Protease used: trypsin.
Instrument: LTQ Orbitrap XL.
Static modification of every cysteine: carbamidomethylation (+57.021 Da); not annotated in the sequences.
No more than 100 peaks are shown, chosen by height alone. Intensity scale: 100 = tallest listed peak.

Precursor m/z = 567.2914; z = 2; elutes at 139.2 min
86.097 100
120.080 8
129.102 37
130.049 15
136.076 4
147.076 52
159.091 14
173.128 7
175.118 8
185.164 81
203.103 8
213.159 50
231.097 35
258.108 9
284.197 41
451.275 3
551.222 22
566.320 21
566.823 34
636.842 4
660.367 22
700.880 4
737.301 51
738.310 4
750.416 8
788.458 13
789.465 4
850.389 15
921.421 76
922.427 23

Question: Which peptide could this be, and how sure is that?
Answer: IVALWSECR - 99%

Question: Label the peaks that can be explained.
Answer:
immonium L/I 86.10
immonium W 159.09
y1 175.12
a2 185.16
b2 213.16
b3 284.20
y4 551.22
y5 737.30
y5 M+1 738.31
y6 850.39
y7 921.42
y7 M+1 922.43

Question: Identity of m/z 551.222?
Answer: m/z 551.222 is y4: the last 4 residues (SECR), charge 1+.

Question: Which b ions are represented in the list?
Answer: b2 and b3.

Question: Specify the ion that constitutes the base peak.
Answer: The ion observed at m/z 86.097 is immonium L/I. It represents the immonium ion of leucine or isoleucine.

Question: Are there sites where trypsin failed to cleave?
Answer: No missed sites.